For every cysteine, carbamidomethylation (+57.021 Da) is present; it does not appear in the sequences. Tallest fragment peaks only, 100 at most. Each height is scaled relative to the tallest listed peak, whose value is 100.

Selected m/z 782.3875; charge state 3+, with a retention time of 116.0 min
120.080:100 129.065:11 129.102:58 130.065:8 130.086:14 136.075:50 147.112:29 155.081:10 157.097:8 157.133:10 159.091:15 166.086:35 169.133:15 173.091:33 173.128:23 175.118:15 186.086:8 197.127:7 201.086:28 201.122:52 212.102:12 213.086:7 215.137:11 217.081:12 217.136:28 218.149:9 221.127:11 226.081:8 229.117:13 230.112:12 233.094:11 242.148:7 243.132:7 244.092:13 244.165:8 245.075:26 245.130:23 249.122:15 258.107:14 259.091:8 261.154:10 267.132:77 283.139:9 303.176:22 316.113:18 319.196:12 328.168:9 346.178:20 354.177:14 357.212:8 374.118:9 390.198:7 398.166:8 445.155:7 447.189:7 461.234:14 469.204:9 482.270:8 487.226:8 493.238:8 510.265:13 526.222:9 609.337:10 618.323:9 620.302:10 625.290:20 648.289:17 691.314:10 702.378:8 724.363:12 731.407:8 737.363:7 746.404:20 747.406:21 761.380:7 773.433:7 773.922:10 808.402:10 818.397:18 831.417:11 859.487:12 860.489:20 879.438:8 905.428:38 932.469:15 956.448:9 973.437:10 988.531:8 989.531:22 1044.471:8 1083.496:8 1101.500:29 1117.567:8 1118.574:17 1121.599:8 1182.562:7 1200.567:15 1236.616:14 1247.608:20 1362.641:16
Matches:
1) ENKNLQQEISDLTEQIAEGGK selected as M+1 - leaning
2) ENKNLQEEISDLTEQLGE[Methyl]GGK - doubtful
Precursor neutral mass: 2344.141 Da (M+1 peak)
Ions assigned, taking the likeliest candidate:
* 129.102 = y1-18
* 130.086 = y1-17
* 147.112 = y1
* 226.081 = b2-18
* 244.092 = b2
* 261.154 = y3
* 354.177 = b3-18
* 390.198 = y4
* 461.234 = y5
* 469.204 = b4-17
* 702.378 = y7
* 831.417 = y8
* 932.469 = y9
* 1247.608 = y12

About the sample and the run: The biological material was derived from Mus musculus. Conditions of this sample: strain: C57BL/6J; material: quadriceps muscle; extract: multiplexed kinase inhibitor bead enrichment. Digest: trypsin. Fragmentation by HCD; spectra measured on Q Exactive HF.